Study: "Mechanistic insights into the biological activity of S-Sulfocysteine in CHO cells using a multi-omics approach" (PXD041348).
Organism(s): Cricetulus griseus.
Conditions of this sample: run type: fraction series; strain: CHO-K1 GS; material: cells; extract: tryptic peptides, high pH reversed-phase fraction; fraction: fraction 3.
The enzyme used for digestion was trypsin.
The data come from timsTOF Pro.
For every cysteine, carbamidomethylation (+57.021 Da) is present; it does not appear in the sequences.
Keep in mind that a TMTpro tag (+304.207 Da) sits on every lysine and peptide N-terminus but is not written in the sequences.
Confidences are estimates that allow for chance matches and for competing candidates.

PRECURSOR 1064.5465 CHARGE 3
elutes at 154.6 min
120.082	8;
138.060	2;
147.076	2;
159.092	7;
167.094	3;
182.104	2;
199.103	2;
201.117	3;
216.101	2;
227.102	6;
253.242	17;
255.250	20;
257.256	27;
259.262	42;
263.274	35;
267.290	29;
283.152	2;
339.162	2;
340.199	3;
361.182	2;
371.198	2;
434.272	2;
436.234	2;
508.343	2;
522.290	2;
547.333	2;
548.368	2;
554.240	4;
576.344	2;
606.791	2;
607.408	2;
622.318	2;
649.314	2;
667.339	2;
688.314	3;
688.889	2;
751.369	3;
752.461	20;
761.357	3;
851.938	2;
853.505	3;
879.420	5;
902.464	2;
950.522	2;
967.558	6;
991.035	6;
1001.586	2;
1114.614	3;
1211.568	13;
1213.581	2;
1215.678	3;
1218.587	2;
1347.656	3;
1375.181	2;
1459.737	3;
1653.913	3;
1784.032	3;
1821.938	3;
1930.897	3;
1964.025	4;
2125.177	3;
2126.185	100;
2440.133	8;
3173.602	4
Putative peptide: MGEEQFNAPTEPELVTFNTPFGK
How sure: 0.99
Other contenders: nothing close
PTMs: only the fixed ones
Theoretical neutral mass: 3190.6142 Da
Precursor error: +1.1 ppm
Share of listed intensity explained: 20%
Cleavages seen: 11 of 22
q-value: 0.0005
Source protein: Pantetheinase (Vnn1, G3I740)
Neutral mass: 3190.618 Da
Specificity: one end was not made by the enzyme
Residues whose order the peaks leave open: M1-E3, F6-A8, P9-E11, P12-V15, P20-F21, G22-K23
Peak labels: 508.343 [y2]; 752.461 [y4]; 853.505 [y5]; 967.558 [y6]; 1114.614 [y7]; 1215.678 [y8]; 1653.913 [y12]; 991.035 [y15^2]; 622.318 [b3]; 751.369 [b4]; 879.420 [b5]; 1211.568 [b8]; 2440.133 [b19]; 950.522 [y6-NH3]; 1964.025 [y15-NH3]; 120.082 [F immonium]